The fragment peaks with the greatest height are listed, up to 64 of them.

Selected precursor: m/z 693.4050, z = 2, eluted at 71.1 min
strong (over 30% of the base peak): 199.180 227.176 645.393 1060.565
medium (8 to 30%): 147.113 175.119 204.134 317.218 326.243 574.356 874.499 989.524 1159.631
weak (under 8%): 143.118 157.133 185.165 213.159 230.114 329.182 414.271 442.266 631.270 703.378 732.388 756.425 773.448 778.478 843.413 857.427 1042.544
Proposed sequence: LLVADTQAGSLIGK
Probability correct: 99%
Modified residues: none | Chemical formula: C61H108N16O20 | Calculated mass: 1384.7926 Da | Precursor mass error: +2.1 ppm | Intensity explained: 88% | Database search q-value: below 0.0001
Explained peaks:
147.113: y1
185.165: internal LV-CO
199.180: a2
204.134: y2
213.159: internal LV
227.176: b2
230.114: internal TQ
317.218: y3
326.243: b3
329.182: internal AGSL
574.356: y6
645.393: y7
756.425: y8-NH3
773.448: y8
874.499: y9
989.524: y10
1042.544: y11-H2O
1060.565: y11
1159.631: y12

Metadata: The biological material was derived from Cajanus cajan. Experimental condition: material: leaf. Digest: trypsin. Analysis was carried out on Q Exactive HF.